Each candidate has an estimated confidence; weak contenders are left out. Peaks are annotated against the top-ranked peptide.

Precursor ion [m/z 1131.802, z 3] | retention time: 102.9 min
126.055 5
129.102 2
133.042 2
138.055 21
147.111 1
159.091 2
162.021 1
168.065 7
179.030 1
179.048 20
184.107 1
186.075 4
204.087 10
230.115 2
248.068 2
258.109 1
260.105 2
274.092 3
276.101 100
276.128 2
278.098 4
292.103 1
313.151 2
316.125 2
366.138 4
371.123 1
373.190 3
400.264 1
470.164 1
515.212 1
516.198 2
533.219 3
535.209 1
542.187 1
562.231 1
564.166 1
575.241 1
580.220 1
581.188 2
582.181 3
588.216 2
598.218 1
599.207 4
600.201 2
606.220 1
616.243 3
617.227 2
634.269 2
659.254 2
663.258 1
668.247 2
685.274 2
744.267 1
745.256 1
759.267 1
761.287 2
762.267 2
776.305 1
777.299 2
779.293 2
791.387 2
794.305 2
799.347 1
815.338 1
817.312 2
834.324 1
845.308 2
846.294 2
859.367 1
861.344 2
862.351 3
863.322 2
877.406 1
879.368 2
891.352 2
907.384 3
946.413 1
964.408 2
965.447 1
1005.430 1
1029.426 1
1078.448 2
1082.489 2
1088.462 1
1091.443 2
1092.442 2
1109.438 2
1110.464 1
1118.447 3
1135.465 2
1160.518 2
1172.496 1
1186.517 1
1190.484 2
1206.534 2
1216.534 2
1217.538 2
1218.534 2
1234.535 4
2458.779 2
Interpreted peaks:
m/z 179.048: y(1) +C[Carbamidomethyl]
m/z 276.101: y(2) +P
m/z 260.105: b(2) +QM
m/z 373.190: b(3) +L
m/z 533.219: b(4) +C[Carbamidomethyl]
m/z 634.269: b(5) +T
m/z 794.305: b(6) +C[Carbamidomethyl]
m/z 907.384: b(7) +L
m/z 964.408: b(8) +G
m/z 1078.448: b(9) +N
m/z 1135.465: b(10) +G
m/z 1234.535: b(11) +V
m/z 759.267: y(7)-H2O
m/z 515.212: b(4)-H2O
m/z 516.198: b(4)-NH3
m/z 1118.447: b(10)-NH3
m/z 1216.534: b(11)-H2O
m/z 230.115: internal TQ
m/z 248.068: internal SC[Carbamidomethyl]
m/z 258.109: internal QE
m/z 316.125: internal NSN
m/z 133.042: Imm-C(cam)
m/z 1217.538: b(11)-H2O+i
m/z 1218.534: b(11)-H2O+2i
Peptide matches: {"QMLC[Carbamidomethyl]TC[Carbamidomethyl]LGNGVSC[Carbamidomethyl]QETAVTQTYGGNSNGEPC[Carbamidomethyl]": 0.90}
Mods: carbamidomethylation on C4, carbamidomethylation on C6, carbamidomethylation on C13 and carbamidomethylation on C31
Molecular formula: C133H213N41O53S5
Theoretical neutral mass: 3392.3836 Da
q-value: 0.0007
From protein: Fibronectin (FN1, P02751)
Location: 330-360
Species: Homo sapiens
Measured neutral mass: 3392.384 Da
Termini: one end was not made by the enzyme
Order not fixed by the main ion series: Q1-M2, S12-E29

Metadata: Species: Homo sapiens. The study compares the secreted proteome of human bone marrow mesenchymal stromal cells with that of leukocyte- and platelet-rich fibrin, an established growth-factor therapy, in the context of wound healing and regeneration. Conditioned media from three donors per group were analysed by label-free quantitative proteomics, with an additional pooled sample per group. Sample conditions: material: L-PRF conditioned medium; extract: conditioned medium, 3 kDa ultrafiltration. enzyme=trypsin. Data were collected with HCD fragmentation on LTQ Orbitrap Elite.